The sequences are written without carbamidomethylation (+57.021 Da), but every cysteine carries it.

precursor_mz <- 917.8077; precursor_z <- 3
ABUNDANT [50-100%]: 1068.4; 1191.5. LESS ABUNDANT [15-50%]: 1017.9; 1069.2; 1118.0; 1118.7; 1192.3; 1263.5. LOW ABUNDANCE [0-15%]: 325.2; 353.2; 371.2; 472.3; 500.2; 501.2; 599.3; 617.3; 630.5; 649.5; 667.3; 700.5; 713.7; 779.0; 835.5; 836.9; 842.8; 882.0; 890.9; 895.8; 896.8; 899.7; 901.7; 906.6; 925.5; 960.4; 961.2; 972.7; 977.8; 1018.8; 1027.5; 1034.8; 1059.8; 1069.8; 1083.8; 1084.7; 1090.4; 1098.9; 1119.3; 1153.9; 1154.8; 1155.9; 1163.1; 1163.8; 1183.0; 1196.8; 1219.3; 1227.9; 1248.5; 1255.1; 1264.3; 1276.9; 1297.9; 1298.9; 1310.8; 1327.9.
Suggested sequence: EAGIFVTDVPQEAQILDSAYSEIKK (prob. 90%)
Elemental formula: C123H195N29O42 | Calculated monoisotopic mass: 2750.4014 Da | Mass error: -0.1 ppm | Share of listed intensity explained: 50% | Cleavages seen: 5 of 24 | Precursor neutral mass: 2750.401 Da | Residues whose order the peaks leave open: E1-I4, F5-V6, V9-D17, S18-K25
What each peak is: y(21)++ (1191.5); y(19)++ (1068.4); b(21)++ or y(20)++ (1118.0); y(18)++ (1017.9); y(17)++ (960.4); y(8) (925.5); b(6)-H2O (599.3); b(4)-H2O (353.2); b(6) (617.3); b(4) (371.2)

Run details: Biological source: Staphylococcus aureus subsp. aureus str. Newman. Sample conditions: strain: Newman; material: cells; medium: chemically defined medium without methionine; treatment: methionine addition after methionine deprivation; dose: 10 mM methionine; time: 240 min after methionine addition; method: Orbitrap Elite, label-free. Proteins were proteolysed with trypsin. Fragmentation = CID. MS2 resolution: low (0.5 m/z tolerance).